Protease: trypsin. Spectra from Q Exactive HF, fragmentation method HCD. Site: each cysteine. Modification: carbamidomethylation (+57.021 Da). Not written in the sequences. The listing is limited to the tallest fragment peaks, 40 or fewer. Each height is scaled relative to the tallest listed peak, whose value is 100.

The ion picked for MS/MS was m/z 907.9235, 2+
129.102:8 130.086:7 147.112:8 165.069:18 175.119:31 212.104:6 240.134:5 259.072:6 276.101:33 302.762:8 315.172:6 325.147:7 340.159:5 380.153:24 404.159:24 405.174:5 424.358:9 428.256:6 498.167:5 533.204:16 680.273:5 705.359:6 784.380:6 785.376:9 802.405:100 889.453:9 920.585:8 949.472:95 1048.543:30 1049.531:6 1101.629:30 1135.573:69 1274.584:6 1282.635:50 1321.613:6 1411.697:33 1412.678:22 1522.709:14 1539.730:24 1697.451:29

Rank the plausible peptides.
M[Oxidation]QQEFSVFPNSETVR
Confidence: almost certain, 99%
Competing matches: none found

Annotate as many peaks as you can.
802.405 = y7, 949.472 = y8, 1135.573 = y10, 1282.635 = y11, 276.101 = b2, 1411.697 = y12, 175.119 = y1, 1048.543 = y9, 1539.730 = y13, 404.159 = b3, 533.204 = b4, 1522.709 = y13-NH3, 785.376 = y7-NH3, 259.072 = b2-NH3, 212.104 = b2-CH4SO, 705.359 = y6, 680.273 = b5, 405.174 = internal-QEF, 340.159 = b3-CH4SO

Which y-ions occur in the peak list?
y1, y6, y7, y8, y9, y10, y11, y12 and y13.

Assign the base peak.
m/z 802.405 corresponds to y7, i.e. the last 7 residues (PNSETVR), charge 1+.

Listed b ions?
b2, b3, b4 and b5.